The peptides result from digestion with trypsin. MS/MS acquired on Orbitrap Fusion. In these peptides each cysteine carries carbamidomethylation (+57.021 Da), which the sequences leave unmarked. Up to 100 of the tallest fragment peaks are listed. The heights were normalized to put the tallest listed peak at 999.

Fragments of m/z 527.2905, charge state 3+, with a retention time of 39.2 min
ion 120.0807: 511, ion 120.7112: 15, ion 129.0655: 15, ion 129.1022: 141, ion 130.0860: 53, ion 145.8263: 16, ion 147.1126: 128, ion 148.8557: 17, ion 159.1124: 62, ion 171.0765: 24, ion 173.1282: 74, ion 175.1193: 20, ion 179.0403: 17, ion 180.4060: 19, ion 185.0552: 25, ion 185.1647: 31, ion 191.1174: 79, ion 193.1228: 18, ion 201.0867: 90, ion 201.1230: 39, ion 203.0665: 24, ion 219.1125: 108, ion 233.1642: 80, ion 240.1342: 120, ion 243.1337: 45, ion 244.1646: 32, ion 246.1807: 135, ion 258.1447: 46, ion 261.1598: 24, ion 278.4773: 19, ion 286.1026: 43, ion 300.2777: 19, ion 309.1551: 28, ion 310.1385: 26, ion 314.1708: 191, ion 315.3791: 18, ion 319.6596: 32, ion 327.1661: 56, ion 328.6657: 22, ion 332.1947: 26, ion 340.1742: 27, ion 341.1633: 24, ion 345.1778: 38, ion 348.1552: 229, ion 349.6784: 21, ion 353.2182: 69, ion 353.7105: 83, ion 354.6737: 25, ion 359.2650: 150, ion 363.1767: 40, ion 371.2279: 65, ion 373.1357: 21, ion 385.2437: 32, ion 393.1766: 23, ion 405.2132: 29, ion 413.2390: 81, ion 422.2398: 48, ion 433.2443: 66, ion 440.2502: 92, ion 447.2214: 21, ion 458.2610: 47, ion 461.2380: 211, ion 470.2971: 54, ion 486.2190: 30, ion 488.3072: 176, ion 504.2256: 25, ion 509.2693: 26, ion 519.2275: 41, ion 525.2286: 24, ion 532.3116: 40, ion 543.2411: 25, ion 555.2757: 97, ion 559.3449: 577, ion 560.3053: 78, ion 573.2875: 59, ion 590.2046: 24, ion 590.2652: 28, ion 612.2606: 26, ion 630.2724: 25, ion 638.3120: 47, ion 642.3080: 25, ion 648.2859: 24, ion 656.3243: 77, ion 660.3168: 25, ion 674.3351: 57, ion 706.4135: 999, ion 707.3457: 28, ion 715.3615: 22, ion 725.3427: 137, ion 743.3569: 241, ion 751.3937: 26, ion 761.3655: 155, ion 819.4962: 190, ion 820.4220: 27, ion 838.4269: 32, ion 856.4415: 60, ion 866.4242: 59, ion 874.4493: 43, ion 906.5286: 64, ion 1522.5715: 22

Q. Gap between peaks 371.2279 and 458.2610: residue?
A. Here the gap is 87.0331, a match for serine (S) with its residue mass of 87.0320.

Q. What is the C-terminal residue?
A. Lysine, K.

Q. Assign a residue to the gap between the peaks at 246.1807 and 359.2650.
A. That is a gap of 113.0843, so it matches leucine or isoleucine (L/I) (residue mass 113.0841).

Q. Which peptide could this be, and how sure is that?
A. {"EKISDTSLFAELVK": "99%"}

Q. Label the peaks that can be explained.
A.
147.1126 y1
246.1807 y2
359.2650 y3
488.3072 y4
559.3449 y5
706.4135 y6
353.7105 y6 2+
819.4962 y7
906.5286 y8
258.1447 b2
371.2279 b3
458.2610 b4
573.2875 b5
674.3351 b6
761.3655 b7
874.4493 b8
129.1022 y1-H2O
130.0860 y1-NH3
470.2971 y4-H2O
240.1342 b2-H2O
353.2182 b3-H2O
440.2502 b4-H2O
555.2757 b5-H2O
656.3243 b6-H2O
328.6657 b6-H2O 2+
743.3569 b7-H2O
856.4415 b8-H2O
173.1282 int IS-CO
185.0552 int SD-H2O
191.1174 int FA-CO
201.0867 int AE
201.1230 int IS
203.0665 int SD
219.1125 int FA
233.1642 int LF-CO
243.1337 int EL
261.1598 int LF
314.1708 int AEL
332.1947 int LFA
348.1552 int FAE
413.2390 int AELV
461.2380 int LFAE
120.0807 immonium F

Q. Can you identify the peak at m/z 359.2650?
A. The annotation at m/z 359.2650 is y3, which stands for the last 3 residues (LVK), charge 1+.